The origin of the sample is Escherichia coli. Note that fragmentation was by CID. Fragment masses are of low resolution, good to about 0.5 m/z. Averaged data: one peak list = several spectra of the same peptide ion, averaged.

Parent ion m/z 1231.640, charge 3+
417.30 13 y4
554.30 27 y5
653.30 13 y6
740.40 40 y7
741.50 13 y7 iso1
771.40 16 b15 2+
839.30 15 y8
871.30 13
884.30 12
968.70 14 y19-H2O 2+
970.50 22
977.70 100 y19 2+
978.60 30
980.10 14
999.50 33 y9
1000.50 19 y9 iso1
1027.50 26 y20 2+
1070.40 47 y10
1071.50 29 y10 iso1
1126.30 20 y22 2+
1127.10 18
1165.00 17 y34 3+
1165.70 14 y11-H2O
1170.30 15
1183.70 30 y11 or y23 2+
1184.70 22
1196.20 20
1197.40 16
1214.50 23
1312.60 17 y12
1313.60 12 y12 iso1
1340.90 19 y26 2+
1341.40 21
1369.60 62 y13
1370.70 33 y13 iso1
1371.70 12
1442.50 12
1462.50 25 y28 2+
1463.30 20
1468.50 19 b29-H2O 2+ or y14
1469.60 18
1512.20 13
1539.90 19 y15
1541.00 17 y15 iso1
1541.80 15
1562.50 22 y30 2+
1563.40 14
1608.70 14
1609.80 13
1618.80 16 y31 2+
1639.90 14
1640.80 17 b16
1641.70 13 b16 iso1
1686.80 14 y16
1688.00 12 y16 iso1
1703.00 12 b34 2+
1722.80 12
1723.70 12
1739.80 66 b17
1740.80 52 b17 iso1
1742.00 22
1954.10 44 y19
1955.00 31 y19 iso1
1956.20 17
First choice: VTGQALTVNEKGEDVVVPGLFAVGEIAC(+57.02)VSVHGANR
Confidence in the match: 99%
Theoretical neutral mass: 3691.8992 Da
Explained intensity: 70%
Backbone bonds with an ion: 21 of 35
Source protein: Succinate dehydrogenase flavoprotein subunit (sdhA, P0AC41)
Protein's organism: Escherichia coli